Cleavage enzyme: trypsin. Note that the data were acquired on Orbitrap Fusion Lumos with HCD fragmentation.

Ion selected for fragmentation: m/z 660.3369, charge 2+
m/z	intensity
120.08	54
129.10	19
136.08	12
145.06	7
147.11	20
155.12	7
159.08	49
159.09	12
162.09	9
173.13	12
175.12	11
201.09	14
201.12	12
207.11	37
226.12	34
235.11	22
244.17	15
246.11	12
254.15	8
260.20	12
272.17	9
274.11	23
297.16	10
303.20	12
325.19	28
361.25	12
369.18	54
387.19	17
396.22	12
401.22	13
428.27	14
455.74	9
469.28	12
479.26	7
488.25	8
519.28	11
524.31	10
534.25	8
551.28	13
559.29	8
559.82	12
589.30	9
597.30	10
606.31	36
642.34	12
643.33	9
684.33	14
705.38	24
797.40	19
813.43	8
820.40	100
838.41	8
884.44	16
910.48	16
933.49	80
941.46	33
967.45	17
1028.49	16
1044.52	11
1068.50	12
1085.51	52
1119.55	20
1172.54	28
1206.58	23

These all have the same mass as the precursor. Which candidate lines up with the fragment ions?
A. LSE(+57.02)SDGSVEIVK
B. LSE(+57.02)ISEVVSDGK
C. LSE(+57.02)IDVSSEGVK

C

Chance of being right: 90%
Peak labels: 147.11 = y1, 303.20 = y3, 519.28 = y5, 606.31 = y6, 705.38 = y7, 820.40 = y8, 933.49 = y9, 1119.55 = y10, 1206.58 = y11, 201.12 = b2, 387.19 = b3, 129.10 = y1-H2O, 551.28 = y10-H2O²⁺, 369.18 = b3-H2O, 173.13 = a2, 274.11 = internal-SEG